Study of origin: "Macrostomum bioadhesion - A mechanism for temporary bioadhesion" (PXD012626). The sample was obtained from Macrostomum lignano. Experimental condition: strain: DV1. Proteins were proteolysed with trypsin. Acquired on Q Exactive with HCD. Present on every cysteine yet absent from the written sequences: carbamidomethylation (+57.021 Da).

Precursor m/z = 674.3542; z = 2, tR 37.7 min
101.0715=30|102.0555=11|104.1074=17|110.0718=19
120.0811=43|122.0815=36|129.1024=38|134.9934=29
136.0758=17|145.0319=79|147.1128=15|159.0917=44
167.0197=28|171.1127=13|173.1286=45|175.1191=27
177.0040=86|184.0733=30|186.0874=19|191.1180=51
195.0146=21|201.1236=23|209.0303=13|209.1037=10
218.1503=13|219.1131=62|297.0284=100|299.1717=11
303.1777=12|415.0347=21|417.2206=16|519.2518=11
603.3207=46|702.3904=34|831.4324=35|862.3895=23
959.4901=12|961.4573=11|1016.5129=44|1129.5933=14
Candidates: {"AFLGQEVSVNAGR": "99%"}
Calculated monoisotopic mass: 1346.6943 Da; Error: -0.3 ppm; Share of listed intensity explained: 37%; Backbone bonds with an ion: 9 of 12; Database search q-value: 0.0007; Taxon: Macrostomum lignano; Neutral mass: 1346.694 Da; Stretches of unproven order: A1-F2, S8-V9, A11-G12
Identified fragments: imm(Q) 101.0715; imm(E) 102.0555; imm(F) 120.0811; y1 175.1191; a2 191.1180; b2 219.1131; int. LGQ 299.1717; y3 303.1777; y4 417.2206; y6 603.3207; y7 702.3904; y8 831.4324; y9 959.4901; y10 1016.5129; y11 1129.5933